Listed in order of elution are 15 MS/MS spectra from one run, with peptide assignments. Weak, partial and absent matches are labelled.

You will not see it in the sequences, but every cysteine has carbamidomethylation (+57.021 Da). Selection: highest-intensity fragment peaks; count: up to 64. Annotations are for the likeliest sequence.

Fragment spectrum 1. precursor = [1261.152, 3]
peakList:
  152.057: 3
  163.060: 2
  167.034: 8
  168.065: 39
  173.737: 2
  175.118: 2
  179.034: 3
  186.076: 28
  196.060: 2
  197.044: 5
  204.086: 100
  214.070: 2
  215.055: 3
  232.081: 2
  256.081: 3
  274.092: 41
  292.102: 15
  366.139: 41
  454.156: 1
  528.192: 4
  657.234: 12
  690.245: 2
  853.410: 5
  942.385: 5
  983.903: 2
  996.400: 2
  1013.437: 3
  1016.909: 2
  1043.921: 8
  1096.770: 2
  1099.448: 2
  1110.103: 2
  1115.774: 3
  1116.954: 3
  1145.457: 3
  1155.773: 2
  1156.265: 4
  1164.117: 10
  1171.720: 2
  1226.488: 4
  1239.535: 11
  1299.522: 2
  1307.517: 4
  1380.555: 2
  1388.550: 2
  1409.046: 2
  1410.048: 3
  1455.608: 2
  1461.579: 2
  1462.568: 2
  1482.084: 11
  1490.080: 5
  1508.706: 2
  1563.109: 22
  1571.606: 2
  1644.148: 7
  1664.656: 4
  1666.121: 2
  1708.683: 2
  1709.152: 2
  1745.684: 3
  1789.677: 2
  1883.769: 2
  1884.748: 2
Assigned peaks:
ion	m/z
HexNAc-2H2O oxonium	168.065
y1	175.118
HexNAc-H2O oxonium	186.076
HexNAc oxonium	204.086
NeuAc-H2O oxonium	274.092
NeuAc oxonium	292.102
HexHexNAc oxonium	366.139
Hex2HexNAc oxonium	528.192
HexHexNAcNeuAc oxonium	657.234
y7	853.410
Y0 2+	942.385
y8	1013.437
Y1 2+	1043.921
Y1+Fuc 2+	1116.954
Y2 2+	1145.457
Y3 2+	1226.488
y10	1239.535
Y4 2+	1307.517
Y5 2+	1388.550
y12	1455.608
Y0	1883.769
Candidates:
1) GPN(+1897.68)CSEPECPGNCHLR: 90%
Monoisotopic mass: 3780.4330 Da

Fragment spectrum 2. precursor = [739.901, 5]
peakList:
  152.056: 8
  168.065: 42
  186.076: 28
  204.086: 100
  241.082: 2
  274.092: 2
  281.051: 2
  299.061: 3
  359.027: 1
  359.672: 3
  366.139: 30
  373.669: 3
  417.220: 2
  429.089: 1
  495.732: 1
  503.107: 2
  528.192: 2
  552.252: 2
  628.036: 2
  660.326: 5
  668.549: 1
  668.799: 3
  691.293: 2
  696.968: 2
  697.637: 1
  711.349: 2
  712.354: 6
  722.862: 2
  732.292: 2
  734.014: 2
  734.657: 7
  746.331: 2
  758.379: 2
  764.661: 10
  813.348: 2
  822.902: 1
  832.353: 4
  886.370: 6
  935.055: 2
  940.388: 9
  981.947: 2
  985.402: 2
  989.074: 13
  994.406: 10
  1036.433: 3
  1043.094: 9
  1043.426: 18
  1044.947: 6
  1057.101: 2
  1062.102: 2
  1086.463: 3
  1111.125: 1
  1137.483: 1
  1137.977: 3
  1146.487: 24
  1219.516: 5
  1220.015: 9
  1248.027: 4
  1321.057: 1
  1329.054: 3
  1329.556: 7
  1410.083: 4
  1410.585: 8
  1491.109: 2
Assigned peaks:
ion	m/z
HexNAc-2H2O oxonium	168.065
HexNAc-H2O oxonium	186.076
HexNAc oxonium	204.086
HexHexNAc oxonium	366.139
b6 2+	373.669
y4	417.220
b8 2+	495.732
Hex2HexNAc oxonium	528.192
b4	552.252
Y0 3+	696.968
b6	746.331
Y1 3+	764.661
Y1+Fuc 3+	813.348
Y2 3+	832.353
Y3 3+	886.370
Y4 3+	940.388
y8	985.402
Y5 3+	994.406
Y0 2+	1044.947
Y1 2+	1146.487
Y1+Fuc 2+	1219.516
Y1+Fuc 2+ 13C	1220.015
Y2 2+	1248.027
Y2+Fuc 2+	1321.057
Y3 2+	1329.054
Y3 2+ 13C	1329.556
Y4 2+	1410.083
Y4 2+ 13C	1410.585
Y5 2+	1491.109
Candidates:
1) RHEEGHMLN(+1606.59)CTCFGQGR: 90%
Monoisotopic mass: 3694.4703 Da

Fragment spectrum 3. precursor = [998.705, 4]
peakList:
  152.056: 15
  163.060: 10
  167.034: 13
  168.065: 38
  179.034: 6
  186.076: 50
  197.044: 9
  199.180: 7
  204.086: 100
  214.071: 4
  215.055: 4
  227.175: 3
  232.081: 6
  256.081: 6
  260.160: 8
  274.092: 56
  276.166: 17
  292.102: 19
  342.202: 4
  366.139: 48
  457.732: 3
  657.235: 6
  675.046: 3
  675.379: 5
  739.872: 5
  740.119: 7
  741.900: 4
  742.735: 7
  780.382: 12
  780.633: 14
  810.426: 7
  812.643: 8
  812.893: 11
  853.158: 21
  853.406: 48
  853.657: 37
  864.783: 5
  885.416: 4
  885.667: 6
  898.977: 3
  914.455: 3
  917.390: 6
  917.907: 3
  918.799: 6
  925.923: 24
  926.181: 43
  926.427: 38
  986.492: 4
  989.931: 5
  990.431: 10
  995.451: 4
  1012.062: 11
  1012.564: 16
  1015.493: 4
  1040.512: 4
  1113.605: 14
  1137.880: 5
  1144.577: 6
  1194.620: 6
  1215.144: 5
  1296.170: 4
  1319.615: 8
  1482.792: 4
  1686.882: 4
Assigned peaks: none made
Candidates: no confident match

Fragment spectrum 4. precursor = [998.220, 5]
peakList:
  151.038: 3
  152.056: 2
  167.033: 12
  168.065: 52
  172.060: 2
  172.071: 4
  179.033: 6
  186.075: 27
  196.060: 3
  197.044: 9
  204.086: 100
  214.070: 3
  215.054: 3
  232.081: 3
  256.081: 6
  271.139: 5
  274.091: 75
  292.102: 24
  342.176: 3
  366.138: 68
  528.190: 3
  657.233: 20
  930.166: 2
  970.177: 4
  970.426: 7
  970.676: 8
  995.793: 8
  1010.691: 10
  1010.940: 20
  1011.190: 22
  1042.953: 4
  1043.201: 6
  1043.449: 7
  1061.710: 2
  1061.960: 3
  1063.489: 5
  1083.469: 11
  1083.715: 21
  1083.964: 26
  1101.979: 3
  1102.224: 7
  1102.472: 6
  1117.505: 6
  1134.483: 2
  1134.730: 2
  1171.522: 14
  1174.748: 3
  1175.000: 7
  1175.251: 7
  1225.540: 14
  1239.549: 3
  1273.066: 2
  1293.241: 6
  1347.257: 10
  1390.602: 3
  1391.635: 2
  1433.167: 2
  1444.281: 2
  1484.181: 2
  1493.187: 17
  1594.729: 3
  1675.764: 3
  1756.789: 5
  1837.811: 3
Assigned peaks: none made
Candidates: unknown

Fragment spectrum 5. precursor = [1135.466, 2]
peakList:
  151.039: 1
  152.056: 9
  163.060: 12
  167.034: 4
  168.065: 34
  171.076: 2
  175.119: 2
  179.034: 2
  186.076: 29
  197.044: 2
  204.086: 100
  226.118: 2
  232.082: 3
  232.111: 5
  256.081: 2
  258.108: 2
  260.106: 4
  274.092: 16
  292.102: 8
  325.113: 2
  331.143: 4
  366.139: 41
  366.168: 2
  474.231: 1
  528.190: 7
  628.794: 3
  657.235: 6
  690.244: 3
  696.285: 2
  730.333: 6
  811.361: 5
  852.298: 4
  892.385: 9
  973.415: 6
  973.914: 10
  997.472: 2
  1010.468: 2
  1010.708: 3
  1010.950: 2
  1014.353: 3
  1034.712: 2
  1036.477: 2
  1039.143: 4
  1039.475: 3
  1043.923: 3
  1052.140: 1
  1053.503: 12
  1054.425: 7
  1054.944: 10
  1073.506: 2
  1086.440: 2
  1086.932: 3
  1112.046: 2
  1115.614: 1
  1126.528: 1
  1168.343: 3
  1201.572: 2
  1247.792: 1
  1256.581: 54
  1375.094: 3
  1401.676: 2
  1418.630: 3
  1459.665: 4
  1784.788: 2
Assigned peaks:
ion	m/z
HexNAc-2H2O oxonium	168.065
HexNAc-H2O oxonium	186.076
HexNAc oxonium	204.086
a2	232.111
b2	260.106
b3	331.143
HexHexNAc oxonium	366.139
Hex2HexNAc oxonium	528.190
Y1 2+	628.794
b6-NH3	690.244
Y2 2+	730.333
Y3 2+	811.361
Y4 2+	892.385
Y5 2+	973.415
Y5 2+ 13C	973.914
Y0	1053.503
Y1	1256.581
Y2	1459.665
Candidates:
1) CVAFNDTVK carrying about 1216 Da of N-glycan of unsettled composition: 90%

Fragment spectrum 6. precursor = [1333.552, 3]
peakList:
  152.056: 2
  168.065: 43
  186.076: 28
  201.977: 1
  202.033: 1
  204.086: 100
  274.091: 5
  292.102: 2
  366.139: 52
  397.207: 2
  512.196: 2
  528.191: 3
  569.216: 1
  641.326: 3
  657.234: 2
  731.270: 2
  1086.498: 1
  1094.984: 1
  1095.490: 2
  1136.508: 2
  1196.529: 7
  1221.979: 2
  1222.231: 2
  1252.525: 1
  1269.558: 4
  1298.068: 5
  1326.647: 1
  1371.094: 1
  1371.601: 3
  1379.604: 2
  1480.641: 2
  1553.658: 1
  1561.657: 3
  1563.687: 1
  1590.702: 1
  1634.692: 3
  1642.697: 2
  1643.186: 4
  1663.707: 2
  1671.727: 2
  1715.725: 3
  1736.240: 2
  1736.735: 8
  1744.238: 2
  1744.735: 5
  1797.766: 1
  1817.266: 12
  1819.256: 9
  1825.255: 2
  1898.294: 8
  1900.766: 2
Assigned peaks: none made
Candidates: none found

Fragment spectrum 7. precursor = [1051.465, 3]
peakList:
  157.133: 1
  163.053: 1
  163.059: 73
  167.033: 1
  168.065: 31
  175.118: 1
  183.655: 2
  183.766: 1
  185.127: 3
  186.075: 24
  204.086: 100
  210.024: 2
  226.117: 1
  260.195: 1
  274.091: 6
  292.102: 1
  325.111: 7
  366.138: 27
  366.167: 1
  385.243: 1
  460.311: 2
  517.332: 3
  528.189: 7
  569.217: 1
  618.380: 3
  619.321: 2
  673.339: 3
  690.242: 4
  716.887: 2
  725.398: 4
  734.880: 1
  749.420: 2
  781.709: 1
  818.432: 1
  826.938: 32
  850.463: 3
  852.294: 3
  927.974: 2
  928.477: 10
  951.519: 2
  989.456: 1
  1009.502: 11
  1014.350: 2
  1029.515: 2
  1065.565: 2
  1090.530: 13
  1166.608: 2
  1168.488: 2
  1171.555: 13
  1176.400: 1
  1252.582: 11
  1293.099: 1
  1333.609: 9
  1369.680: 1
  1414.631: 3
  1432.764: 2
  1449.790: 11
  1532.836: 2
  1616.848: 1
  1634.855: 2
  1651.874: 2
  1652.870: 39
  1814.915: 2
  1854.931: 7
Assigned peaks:
ion	m/z
a2	157.133
HexNAc-2H2O oxonium	168.065
b2	185.127
HexNAc-H2O oxonium	186.075
HexNAc oxonium	204.086
y2	260.195
HexHexNAc oxonium	366.138
b4	385.243
y4	460.311
y5	517.332
Hex2HexNAc oxonium	528.189
y6	618.380
Y2 3+	619.321
Y3 3+	673.339
Y0 2+	725.398
y7	749.420
Y1 2+	826.938
y8	850.463
Y2 2+	928.477
y9	951.519
Y3 2+	1009.502
y10	1065.565
Y4 2+	1090.530
y11	1166.608
Y5 2+	1171.555
Y0	1449.790
Y1	1652.870
Candidates:
1) LAVTNTTMTGTVLK with an N-glycan of about 1703 Da, composition not settled: 90%

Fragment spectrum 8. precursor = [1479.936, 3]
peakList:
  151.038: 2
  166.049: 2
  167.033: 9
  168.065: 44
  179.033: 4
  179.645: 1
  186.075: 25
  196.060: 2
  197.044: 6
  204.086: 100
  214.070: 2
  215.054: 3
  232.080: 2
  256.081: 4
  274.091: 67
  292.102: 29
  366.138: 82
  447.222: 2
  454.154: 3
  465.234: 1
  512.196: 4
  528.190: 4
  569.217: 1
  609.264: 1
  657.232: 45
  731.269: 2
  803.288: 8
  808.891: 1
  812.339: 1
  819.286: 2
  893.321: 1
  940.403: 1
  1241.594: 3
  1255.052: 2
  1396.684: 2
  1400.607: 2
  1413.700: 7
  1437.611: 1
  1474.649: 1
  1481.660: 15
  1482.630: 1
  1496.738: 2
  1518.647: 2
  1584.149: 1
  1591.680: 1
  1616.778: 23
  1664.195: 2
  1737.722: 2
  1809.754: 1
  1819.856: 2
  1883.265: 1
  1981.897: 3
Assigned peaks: none made
Candidates: no confident match

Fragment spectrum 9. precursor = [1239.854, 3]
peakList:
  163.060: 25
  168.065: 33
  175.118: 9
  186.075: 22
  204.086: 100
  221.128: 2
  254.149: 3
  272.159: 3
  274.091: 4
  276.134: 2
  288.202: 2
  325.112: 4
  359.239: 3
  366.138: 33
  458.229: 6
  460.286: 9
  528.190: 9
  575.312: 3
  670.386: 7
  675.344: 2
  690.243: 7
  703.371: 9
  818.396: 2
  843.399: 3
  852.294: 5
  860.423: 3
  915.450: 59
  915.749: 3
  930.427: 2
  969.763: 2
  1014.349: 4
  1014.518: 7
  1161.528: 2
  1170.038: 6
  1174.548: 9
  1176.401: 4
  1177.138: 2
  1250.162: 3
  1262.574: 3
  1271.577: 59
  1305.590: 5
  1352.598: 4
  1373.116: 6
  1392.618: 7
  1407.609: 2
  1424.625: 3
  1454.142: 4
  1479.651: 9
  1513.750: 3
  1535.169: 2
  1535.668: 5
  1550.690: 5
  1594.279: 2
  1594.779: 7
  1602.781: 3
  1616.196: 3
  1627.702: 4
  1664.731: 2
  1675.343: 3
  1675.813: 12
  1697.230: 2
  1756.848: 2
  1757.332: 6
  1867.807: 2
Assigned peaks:
ion	m/z
HexNAc-2H2O oxonium	168.065
y1	175.118
HexNAc-H2O oxonium	186.075
HexNAc oxonium	204.086
b3-H2O	254.149
b3	272.159
int FQ	276.134
y2	288.202
y3	359.239
HexHexNAc oxonium	366.138
y8 2+	458.229
y4	460.286
Hex2HexNAc oxonium	528.190
y5	575.312
b6	675.344
y6	703.371
y7	818.396
b8-NH3	843.399
b8	860.423
y8	915.450
Y2 3+	915.749
b9-NH3	930.427
Y3 3+	969.763
y9	1014.518
Y0 2+	1170.038
y10	1174.548
Y1 2+	1271.577
y11	1305.590
Y2 2+	1373.116
y12	1392.618
b13-NH3	1407.609
b13	1424.625
Y3 2+	1454.142
y13	1479.651
Y4 2+	1535.169
Y4 2+ 13C	1535.668
y14	1550.690
Y5 2+	1616.196
y15	1664.731
Candidates:
1) GLTFQQNASSMCVPDQDTAIR carrying about 1378 Da of N-glycan of unsettled composition: 90%

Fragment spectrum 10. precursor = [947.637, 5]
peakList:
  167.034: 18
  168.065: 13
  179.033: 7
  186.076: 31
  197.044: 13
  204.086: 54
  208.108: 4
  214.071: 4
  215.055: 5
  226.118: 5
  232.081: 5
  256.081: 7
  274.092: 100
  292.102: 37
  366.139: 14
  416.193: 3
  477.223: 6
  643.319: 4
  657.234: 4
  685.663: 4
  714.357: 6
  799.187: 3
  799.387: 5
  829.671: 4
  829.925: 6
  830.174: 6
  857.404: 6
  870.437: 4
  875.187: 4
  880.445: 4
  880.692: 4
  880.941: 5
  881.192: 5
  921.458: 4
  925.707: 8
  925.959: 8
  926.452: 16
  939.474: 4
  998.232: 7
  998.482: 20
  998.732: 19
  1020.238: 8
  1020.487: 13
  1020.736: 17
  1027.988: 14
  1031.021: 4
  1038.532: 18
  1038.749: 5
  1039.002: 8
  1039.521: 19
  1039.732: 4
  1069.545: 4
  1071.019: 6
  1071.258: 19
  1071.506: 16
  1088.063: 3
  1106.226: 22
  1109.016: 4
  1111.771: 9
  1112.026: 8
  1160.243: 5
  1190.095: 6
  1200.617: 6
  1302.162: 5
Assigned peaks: none made
Candidates: no reliable match

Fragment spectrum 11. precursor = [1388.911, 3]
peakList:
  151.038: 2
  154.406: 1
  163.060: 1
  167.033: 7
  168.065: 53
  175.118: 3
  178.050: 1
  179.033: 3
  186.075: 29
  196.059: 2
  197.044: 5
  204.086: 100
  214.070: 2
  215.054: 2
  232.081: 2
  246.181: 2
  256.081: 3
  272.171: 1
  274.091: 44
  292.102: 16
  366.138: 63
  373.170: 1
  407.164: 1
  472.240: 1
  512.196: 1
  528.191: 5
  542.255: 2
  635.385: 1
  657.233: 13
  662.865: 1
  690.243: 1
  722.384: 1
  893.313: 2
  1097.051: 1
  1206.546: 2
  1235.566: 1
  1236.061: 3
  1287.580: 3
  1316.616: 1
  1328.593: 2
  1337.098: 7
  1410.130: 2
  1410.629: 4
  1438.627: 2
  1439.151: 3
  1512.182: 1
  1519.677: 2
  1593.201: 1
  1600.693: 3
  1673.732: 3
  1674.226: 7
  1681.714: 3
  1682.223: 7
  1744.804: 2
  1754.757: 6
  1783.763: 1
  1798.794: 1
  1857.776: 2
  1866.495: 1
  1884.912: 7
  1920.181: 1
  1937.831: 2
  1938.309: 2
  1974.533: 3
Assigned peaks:
ion	m/z
HexNAc-2H2O oxonium	168.065
HexNAc-H2O oxonium	186.075
HexNAc oxonium	204.086
y2	246.181
NeuAc-H2O oxonium	274.091
NeuAc oxonium	292.102
HexHexNAc oxonium	366.138
b4	373.170
b5	472.240
HexHexNAcFuc oxonium	512.196
Hex2HexNAc oxonium	528.191
HexHexNAcNeuAc oxonium	657.233
b7	722.384
Y0 2+	1235.566
Y0 2+ 13C	1236.061
Y1 2+	1337.098
Y1+Fuc 2+	1410.130
Y1+Fuc 2+ 13C	1410.629
Y2 2+	1438.627
Y3 2+	1519.677
Y5 2+	1681.714
Y5 2+ 13C	1682.223
Candidates:
1) DGSIVIHNLDYSDN(+1694.60)GTFTCDVK: 90%
Monoisotopic mass: 4163.7146 Da

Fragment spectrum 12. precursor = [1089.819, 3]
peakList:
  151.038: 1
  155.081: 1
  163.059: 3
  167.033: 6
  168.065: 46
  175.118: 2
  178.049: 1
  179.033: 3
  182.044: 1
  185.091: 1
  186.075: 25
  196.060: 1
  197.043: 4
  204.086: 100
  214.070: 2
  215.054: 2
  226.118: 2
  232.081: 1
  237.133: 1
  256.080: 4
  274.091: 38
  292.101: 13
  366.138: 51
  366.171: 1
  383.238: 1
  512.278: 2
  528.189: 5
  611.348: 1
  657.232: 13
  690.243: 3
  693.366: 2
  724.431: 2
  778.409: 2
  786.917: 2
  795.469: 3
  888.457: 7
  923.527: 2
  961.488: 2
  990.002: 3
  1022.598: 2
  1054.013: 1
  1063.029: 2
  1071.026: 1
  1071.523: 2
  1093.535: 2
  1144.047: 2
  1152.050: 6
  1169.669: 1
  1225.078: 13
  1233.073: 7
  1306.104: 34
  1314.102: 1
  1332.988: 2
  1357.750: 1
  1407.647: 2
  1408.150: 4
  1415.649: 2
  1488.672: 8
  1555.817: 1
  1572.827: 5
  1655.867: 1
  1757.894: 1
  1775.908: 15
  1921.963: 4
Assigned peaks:
ion	m/z
HexNAc-2H2O oxonium	168.065
HexNAc-H2O oxonium	186.075
HexNAc oxonium	204.086
int HV	237.133
NeuAc-H2O oxonium	274.091
NeuAc oxonium	292.101
HexHexNAc oxonium	366.138
y3	383.238
y4	512.278
Hex2HexNAc oxonium	528.189
y5	611.348
HexHexNAcNeuAc oxonium	657.232
y6	724.431
Y0 2+	786.917
y7	795.469
Y1 2+	888.457
y8	923.527
Y1+Fuc 2+	961.488
Y2 2+	990.002
y9	1022.598
Y2+Fuc 2+	1063.029
Y3 2+	1071.026
Y3 2+ 13C	1071.523
Y4 2+	1152.050
y10	1169.669
Y5 2+	1233.073
y12	1357.750
Y0	1572.827
Y1	1775.908
Y1+Fuc	1921.963
Candidates:
1) TN(+1694.60)STFVQALVEHVK: 90%
Monoisotopic mass: 3266.4335 Da

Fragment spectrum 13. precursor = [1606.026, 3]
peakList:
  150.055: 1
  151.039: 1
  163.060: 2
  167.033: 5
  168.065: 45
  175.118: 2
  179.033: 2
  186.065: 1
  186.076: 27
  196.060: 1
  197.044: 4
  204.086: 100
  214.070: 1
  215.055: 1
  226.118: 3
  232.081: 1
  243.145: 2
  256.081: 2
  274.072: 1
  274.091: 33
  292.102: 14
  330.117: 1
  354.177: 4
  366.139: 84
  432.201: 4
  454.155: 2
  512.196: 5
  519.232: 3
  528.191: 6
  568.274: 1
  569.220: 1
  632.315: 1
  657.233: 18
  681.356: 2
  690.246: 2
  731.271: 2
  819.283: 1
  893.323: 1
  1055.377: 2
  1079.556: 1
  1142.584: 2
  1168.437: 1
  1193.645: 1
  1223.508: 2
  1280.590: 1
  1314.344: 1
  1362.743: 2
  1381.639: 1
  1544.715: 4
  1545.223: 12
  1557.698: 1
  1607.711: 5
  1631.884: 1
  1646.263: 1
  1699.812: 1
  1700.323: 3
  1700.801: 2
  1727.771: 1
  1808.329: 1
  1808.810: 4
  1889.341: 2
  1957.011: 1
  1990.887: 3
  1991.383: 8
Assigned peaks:
ion	m/z
HexNAc-2H2O oxonium	168.065
y1	175.118
HexNAc-H2O oxonium	186.076
HexNAc oxonium	204.086
int PQ	226.118
int PQQ	354.177
HexHexNAc oxonium	366.139
y3	432.201
HexHexNAcFuc oxonium	512.196
y4	519.232
Hex2HexNAc oxonium	528.191
y5	632.315
b6	681.356
b10	1079.556
y10	1223.508
b13	1362.743
Y1 2+	1544.715
Y1 2+ 13C	1545.223
Y2 2+	1646.263
Y5 2+	1889.341
Candidates:
1) VDIPQQPMGIIAVANDTNSCELSPCR plus an N-glycan near 1931 Da; its composition is open: 90%

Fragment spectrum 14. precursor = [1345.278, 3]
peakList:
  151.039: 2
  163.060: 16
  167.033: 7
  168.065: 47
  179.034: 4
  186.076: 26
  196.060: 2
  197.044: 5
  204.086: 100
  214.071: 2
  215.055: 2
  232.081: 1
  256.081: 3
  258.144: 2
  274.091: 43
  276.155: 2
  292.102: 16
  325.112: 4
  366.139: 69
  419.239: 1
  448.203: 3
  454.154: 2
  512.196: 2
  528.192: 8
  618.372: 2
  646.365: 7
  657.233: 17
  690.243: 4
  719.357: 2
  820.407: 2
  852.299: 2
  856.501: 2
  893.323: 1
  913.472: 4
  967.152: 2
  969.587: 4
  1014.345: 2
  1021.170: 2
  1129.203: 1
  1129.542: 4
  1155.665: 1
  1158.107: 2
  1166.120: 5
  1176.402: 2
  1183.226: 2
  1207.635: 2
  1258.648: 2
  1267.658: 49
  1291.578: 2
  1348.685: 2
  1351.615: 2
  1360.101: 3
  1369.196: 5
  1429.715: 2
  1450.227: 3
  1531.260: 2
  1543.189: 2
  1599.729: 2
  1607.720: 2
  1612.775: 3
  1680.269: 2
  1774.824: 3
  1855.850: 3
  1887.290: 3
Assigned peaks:
ion	m/z
HexNAc-2H2O oxonium	168.065
HexNAc-H2O oxonium	186.076
HexNAc oxonium	204.086
y2-H2O	258.144
y2	276.155
HexHexNAc oxonium	366.139
y4	448.203
Hex2HexNAc oxonium	528.192
a5	618.372
b5	646.365
y7	719.357
y8	820.407
b7	856.501
Y3 3+	967.152
b8	969.587
Y4 3+	1021.170
b9	1155.665
Y0 2+	1166.120
Y1 2+	1267.658
Y2 2+	1369.196
Y3 2+	1450.227
Y4 2+	1531.260
Candidates:
1) RNYIVPILWLNETGTIGDEK plus an N-glycan near 1703 Da; its composition is open: 90%

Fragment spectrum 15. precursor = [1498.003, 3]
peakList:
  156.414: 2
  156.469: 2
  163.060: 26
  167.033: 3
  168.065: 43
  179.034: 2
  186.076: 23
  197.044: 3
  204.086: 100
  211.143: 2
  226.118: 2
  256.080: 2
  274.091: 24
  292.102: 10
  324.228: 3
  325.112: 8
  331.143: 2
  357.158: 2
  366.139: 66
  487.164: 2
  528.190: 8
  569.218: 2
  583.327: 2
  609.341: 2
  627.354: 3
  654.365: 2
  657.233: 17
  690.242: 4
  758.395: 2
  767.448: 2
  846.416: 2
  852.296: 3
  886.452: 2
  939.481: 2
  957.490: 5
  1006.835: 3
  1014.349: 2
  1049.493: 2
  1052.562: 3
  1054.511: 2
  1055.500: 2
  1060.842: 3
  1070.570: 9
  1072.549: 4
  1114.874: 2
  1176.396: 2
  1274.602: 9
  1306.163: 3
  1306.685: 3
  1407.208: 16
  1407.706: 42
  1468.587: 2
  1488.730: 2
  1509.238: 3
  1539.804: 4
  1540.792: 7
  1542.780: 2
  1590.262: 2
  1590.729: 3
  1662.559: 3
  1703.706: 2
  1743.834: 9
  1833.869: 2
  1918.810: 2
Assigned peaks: none made
Candidates: not identified

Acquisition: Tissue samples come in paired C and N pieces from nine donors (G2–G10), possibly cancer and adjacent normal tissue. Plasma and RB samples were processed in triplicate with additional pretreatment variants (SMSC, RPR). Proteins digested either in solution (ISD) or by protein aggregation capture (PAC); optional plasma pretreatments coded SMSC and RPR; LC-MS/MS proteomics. The digest was prepared with trypsin. The peptide ions were fragmented by HCD.